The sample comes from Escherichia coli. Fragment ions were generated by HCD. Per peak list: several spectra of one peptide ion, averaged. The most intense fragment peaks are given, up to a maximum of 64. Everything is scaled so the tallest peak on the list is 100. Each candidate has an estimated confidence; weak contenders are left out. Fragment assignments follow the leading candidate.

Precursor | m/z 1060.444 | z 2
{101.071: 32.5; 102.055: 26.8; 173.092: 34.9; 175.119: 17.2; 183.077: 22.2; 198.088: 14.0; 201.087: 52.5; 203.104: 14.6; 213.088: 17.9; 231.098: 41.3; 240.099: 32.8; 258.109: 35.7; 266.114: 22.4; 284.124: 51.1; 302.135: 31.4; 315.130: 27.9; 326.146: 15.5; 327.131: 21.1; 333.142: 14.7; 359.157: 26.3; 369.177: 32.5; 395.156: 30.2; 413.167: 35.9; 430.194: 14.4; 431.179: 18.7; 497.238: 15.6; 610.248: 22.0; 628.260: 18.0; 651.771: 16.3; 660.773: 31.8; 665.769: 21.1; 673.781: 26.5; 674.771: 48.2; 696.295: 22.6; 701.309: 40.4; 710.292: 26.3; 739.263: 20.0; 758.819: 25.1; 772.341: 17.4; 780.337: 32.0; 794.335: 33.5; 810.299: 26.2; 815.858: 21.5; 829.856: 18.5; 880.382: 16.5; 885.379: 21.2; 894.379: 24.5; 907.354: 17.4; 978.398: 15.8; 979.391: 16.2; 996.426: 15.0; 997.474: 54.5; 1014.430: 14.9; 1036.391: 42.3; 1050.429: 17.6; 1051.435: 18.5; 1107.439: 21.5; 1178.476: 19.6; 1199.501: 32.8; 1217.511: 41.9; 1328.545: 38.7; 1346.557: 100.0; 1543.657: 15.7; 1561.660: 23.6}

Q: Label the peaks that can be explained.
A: 101.071 -> Imm-Q; 102.055 -> a1; 173.092 -> a2; 183.077 -> b2-H2O; 201.087 -> b2; 284.124 -> b3-H2O; 302.135 -> b3; 315.130 -> y3-H2O; 333.142 -> y3; 359.157 -> internal-TEQ; 369.177 -> internal-PAAE; 413.167 -> b4-H2O; 430.194 -> internal-ATEQ; 431.179 -> b4; 497.238 -> internal-PAAEQ; 628.260 -> b6-H2O; 701.309 -> y7; 772.341 -> y8; 996.426 -> b10-NH3; 1036.391 -> y10; 1051.435 -> prec-H2O^2; 1107.439 -> y11; 1178.476 -> y12; 1328.545 -> y14-H2O; 1346.557 -> y14; 1543.657 -> y16-H2O; 1561.660 -> y16

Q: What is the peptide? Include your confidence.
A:
1. EATEQSQPAAAPEAPAAEQGE with a potassium ion in place of a proton (+37.956 Da); the site is not settled (almost certain)

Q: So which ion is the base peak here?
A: Peak m/z 1346.557 -> y14: the last 14 residues (PAAAPEAPAAEQGE), charge 1+.

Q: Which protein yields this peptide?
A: Polyribonucleotide nucleotidyltransferase (pnp, P05055), residues 691 to 711.